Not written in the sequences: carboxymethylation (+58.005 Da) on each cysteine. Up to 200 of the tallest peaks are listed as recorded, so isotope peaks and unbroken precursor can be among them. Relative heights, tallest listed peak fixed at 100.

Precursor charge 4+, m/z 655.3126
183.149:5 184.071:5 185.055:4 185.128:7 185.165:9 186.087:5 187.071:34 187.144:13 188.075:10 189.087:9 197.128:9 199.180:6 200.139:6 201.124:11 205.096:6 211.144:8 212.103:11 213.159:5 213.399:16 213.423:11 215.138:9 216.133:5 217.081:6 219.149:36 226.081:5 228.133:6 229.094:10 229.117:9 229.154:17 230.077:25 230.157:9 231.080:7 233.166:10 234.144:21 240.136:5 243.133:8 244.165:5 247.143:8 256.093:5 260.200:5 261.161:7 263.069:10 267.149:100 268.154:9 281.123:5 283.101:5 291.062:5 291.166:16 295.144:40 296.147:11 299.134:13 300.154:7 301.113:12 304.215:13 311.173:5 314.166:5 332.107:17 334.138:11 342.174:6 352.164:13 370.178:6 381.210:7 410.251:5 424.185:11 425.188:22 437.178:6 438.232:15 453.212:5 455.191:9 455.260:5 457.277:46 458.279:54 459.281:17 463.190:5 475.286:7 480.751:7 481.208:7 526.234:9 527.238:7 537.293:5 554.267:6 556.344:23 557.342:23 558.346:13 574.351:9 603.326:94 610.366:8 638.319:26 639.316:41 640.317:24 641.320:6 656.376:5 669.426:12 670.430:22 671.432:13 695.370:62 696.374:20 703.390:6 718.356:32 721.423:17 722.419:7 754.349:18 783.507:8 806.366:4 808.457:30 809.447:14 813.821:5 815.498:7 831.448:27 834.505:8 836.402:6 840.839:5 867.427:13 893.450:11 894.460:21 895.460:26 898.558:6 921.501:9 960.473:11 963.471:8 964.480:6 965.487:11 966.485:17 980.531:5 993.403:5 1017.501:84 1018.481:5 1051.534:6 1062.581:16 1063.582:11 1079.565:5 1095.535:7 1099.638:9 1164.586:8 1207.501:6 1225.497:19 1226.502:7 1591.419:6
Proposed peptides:
1) ECPSRPHQTMPNSSSLLGSLFGSK 0.90
Modifications: only the fixed ones | Chemical formula: C110H176N32O38S2 | Theoretical neutral mass: 2617.2265 Da | Mass error: -2.0 ppm | Share of listed intensity explained: 12% | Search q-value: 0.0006 | Measured neutral mass: 2617.221 Da | Order taken from the database: E1-C2, P3-M10, P11-L16, G18-L20, S23-K24
Explained peaks:
* 695.370 = y7
* 808.457 = y8
* 234.144 = y2
* 696.374 = y7 isotope
* 1225.497 = b10
* 291.166 = y3
* 438.232 = y4
* 263.069 = a2
* 1164.586 = y22 2+
* 1226.502 = b10 isotope
* 1207.501 = b10-H2O
* 840.839 = b15-NH3 2+
* 216.133 = y2-H2O
* 291.062 = b2

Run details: Species in the dataset: Callithrix jacchus and Mus musculus. The sample: health: normal; time: adult; extract: postsynaptic density fraction. Proteins were cut into peptides with trypsin. Instrument: Q Exactive HF-X (fragmentation by HCD).